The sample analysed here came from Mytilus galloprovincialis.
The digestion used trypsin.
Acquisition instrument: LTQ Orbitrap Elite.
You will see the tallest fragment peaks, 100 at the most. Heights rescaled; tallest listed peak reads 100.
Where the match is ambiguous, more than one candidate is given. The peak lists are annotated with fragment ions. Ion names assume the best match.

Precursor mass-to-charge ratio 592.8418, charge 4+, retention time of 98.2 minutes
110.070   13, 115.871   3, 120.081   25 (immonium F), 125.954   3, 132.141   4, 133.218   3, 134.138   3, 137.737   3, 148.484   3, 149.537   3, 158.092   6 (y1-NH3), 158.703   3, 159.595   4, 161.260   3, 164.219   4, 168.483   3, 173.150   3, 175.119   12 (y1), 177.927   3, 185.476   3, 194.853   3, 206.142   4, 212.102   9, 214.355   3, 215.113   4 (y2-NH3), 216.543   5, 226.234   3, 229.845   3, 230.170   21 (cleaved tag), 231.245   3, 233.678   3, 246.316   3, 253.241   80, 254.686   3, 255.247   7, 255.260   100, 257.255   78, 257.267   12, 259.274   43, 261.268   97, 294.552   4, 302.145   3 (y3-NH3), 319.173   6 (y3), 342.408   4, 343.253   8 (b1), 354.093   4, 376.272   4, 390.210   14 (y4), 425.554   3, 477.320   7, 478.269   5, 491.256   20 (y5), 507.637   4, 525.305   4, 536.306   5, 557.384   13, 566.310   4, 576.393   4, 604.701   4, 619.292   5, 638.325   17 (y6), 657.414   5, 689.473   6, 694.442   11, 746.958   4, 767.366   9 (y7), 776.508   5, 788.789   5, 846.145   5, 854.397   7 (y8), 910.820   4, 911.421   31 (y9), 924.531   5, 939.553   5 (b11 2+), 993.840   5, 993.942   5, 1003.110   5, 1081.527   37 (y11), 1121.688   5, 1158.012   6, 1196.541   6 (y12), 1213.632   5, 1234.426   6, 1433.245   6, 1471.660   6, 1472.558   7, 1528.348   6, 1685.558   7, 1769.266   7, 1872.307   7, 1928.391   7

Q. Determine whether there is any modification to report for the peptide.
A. Yes - a TMT 6/10/11-plex tag on the N-terminus, a TMT 6/10/11-plex tag on K2 and a TMT 6/10/11-plex tag on K4.

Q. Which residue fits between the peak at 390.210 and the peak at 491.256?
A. The gap amounts to 101.046; the matching residue is threonine (T) at residue mass 101.048.

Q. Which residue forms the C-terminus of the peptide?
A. R, that is, arginine.

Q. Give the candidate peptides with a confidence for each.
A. (tmt)-LK(tmt)DK(tmt)DGIGSEFTASGR
Probability: 0.99
Other possibilities: none

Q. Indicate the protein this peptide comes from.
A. Uncharacterized protein (MGAL_10B071818, A0A8B6D982), residues 206 to 221.